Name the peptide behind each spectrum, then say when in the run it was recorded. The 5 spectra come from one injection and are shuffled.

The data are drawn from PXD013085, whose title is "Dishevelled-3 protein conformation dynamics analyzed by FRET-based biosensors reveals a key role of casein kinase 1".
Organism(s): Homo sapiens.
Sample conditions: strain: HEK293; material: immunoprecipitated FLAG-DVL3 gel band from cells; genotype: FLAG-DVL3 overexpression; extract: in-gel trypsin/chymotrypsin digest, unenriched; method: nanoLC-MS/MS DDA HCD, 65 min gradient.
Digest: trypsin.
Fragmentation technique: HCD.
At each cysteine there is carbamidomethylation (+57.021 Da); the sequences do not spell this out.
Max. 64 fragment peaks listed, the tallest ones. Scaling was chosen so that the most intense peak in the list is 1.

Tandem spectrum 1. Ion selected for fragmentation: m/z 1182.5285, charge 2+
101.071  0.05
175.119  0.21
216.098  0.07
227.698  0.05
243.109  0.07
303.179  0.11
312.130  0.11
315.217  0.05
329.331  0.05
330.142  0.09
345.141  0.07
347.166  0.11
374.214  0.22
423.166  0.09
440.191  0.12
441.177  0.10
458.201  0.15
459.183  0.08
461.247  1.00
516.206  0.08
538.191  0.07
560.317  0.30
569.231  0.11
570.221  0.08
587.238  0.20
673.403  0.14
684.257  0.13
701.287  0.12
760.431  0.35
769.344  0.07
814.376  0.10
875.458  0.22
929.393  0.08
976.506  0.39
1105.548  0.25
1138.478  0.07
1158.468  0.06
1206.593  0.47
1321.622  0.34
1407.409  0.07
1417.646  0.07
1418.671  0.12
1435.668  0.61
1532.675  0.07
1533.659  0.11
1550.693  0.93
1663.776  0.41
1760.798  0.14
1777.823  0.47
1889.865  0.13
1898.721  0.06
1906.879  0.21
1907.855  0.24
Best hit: AGGGSQENLDNDTETDSLVSAQR [0.99]
Ions assigned:
a2: 101.071
y1: 175.119
internal-SQ: 216.098
b4: 243.109
y2: 303.179
b5-H2O: 312.130
b5: 330.142
internal-SQE: 345.141
y3: 374.214
b6-H2O: 440.191
b6-NH3: 441.177
b6: 458.201
internal-SQEN: 459.183
y4: 461.247
y5: 560.317
b7-H2O: 569.231
b7-NH3: 570.221
b7: 587.238
y6: 673.403
b8-NH3: 684.257
b8: 701.287
y7: 760.431
b9: 814.376
y8: 875.458
b10: 929.393
y9: 976.506
y10: 1105.548
b12: 1158.468
y11: 1206.593
y12: 1321.622
y13-H2O: 1417.646
y13: 1435.668
y14-H2O: 1532.675
y14-NH3: 1533.659
y14: 1550.693
y15: 1663.776
y16-NH3: 1760.798
y16: 1777.823
y17: 1906.879
Elution time: 32.6 minutes

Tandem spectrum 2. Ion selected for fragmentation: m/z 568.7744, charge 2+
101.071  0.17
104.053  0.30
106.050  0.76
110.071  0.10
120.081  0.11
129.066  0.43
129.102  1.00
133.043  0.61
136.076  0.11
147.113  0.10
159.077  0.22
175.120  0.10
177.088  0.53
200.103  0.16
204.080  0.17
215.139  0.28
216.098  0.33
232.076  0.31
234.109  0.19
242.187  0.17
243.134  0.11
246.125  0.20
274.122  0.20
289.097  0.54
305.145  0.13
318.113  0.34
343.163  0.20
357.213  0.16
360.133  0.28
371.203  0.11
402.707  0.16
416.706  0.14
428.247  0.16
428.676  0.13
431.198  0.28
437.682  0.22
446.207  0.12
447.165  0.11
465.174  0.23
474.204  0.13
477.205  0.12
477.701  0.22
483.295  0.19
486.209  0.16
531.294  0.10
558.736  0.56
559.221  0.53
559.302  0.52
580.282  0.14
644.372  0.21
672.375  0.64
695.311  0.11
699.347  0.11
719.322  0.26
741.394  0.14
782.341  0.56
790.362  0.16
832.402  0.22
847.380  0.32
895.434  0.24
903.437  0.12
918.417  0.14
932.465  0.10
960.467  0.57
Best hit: IKDAMICAGAS [0.99]
Ions assigned:
immonium M: 104.053
y1: 106.050
immonium C(cam): 133.043
y2-H2O: 159.077
y2: 177.088
internal-AGA: 200.103
y3-H2O: 216.098
y3: 234.109
b2: 242.187
internal-CAG: 289.097
y4: 305.145
internal-DAM: 318.113
b3: 357.213
internal-CAGA: 360.133
b7++: 416.706
b4: 428.247
internal-DAMI: 431.198
internal-KDAM: 446.207
y5-H2O: 447.165
y5: 465.174
a5: 531.294
b5: 559.302
b6: 672.375
b7: 832.402
b8: 903.437
a9: 932.465
b9: 960.467
Elution time: 28.6 minutes

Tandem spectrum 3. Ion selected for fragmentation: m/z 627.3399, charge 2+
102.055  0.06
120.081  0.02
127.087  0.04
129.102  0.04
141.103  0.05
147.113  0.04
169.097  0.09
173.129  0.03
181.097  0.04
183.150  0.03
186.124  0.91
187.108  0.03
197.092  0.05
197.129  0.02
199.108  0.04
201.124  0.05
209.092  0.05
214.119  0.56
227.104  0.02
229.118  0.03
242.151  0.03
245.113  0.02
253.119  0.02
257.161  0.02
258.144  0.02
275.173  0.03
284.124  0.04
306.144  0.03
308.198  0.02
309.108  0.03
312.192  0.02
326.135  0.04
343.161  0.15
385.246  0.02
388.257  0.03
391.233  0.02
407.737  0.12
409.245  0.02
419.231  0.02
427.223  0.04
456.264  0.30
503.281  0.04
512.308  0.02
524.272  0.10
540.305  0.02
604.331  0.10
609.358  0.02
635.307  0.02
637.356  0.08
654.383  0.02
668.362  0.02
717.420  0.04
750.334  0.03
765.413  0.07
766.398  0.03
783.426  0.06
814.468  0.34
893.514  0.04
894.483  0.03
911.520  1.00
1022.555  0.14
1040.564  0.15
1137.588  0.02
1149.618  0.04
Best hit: NVEPPLTDLQK [0.99]
Ions assigned:
immonium E: 102.055
y1-H2O: 129.102
y1: 147.113
a2: 186.124
b2-NH3: 197.092
internal-EP-CO: 199.108
internal-VE-CO: 201.124
internal-EP-H2O: 209.092
b2: 214.119
internal-EP: 227.104
internal-VE: 229.118
internal-LQ: 242.151
y2-H2O: 257.161
y2-NH3: 258.144
y2: 275.173
internal-PPL: 308.198
internal-PLT: 312.192
b3-NH3: 326.135
b3: 343.161
y3: 388.257
y7++: 407.737
internal-PPLT: 409.245
y8++: 456.264
y4: 503.281
internal-PPLTD: 524.272
internal-PLTDL: 540.305
y5: 604.331
internal-PPLTDL: 637.356
internal-PLTDLQ: 668.362
y6: 717.420
y7: 814.468
y8-H2O: 893.514
y8: 911.520
y9-H2O: 1022.555
y9: 1040.564
Elution time: 34.7 minutes

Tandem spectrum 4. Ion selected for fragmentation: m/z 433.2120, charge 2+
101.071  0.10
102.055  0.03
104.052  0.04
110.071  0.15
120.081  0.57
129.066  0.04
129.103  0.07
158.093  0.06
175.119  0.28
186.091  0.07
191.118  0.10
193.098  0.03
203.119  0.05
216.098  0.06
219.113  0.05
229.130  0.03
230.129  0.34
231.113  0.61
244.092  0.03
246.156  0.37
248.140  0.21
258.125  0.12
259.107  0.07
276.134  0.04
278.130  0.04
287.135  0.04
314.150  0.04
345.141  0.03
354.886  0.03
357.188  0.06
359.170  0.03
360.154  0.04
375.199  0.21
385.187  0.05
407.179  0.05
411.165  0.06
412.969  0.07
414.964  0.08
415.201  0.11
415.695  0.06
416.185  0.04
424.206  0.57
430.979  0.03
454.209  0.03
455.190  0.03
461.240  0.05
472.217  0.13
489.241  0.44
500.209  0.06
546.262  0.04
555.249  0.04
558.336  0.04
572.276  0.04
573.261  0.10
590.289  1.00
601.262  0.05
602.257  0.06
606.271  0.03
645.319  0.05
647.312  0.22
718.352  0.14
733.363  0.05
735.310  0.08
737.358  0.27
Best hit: QFTNEAR [0.99]
Ions assigned:
a1: 101.071
immonium E: 102.055
immonium F: 120.081
y1-NH3: 158.093
y1: 175.119
internal-TN: 216.098
y2-NH3: 229.130
internal-NE: 244.092
y2: 246.156
a2: 248.140
b2-H2O: 258.125
b2-NH3: 259.107
b2: 276.134
y5-NH3++: 287.135
internal-TNE: 345.141
y3-H2O: 357.188
b3-H2O: 359.170
b3-NH3: 360.154
y3: 375.199
p-H2O++: 424.206
y4-NH3: 472.217
y4: 489.241
y5-H2O: 572.276
y5-NH3: 573.261
y5: 590.289
b5-H2O: 602.257
y6: 737.358
Elution time: 18.2 minutes

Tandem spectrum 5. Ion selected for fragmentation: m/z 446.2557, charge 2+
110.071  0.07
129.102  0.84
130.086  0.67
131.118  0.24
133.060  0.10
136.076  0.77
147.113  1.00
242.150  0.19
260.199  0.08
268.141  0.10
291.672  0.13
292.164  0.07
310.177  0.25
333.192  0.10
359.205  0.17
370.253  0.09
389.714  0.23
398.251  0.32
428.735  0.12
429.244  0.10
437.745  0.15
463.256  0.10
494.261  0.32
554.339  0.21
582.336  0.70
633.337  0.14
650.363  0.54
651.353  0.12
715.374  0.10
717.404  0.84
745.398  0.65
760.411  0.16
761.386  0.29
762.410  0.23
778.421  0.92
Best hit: LQRPSYK [0.98]
Ions assigned:
y1-H2O: 129.102
y1-NH3: 130.086
immonium Y: 136.076
y1: 147.113
b2: 242.150
b5++: 291.672
y2-H2O: 292.164
y2: 310.177
a3: 370.253
y6++: 389.714
b3: 398.251
p-NH3++: 437.745
y4: 494.261
a5: 554.339
b5: 582.336
y5-NH3: 633.337
y5: 650.363
a6: 717.404
b6: 745.398
y6-H2O: 760.411
y6: 778.421
Elution time: 22.1 minutes